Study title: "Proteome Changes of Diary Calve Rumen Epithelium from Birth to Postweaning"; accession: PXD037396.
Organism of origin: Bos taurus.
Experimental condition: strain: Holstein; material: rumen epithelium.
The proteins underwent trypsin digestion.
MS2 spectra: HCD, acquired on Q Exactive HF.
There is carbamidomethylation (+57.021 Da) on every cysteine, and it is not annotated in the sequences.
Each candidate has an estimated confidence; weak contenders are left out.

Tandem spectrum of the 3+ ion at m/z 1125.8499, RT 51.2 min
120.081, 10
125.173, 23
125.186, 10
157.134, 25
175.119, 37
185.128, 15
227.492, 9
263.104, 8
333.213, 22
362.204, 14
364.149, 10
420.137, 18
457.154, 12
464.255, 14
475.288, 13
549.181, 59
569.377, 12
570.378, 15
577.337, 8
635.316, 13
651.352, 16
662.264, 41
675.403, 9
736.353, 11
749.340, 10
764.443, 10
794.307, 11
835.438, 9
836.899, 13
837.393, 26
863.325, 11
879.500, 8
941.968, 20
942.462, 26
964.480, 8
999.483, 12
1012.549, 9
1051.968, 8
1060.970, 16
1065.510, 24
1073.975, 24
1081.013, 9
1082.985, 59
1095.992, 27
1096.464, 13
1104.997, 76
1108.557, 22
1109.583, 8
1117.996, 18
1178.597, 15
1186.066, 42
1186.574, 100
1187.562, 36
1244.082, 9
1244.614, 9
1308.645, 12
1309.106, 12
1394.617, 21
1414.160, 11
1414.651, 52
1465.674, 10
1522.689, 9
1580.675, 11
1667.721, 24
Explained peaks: {"175.119": "y1", "836.899": "y15(2+)", "941.968": "y17(2+)", "999.483": "y18(2+)", "1081.013": "y19(2+)", "1186.574": "y21(2+)", "1244.082": "y22(2+)", "1414.651": "y25(2+)", "1522.689": "y27(2+)", "185.128": "b2", "157.134": "a2", "364.149": "internal FDT", "120.081": "immonium F", "942.462": "y17(2+) isotope"}
Best hit: AIFDTPDEDPNYN(deam)PLPEERPGGFAWGEGQR (speculative, 25%); alternatively AIFDTPDEDPNYNPLPEERPGGFAWGEGQ(deam)R (speculative, 10%)
Measured neutral mass: 3374.528 Da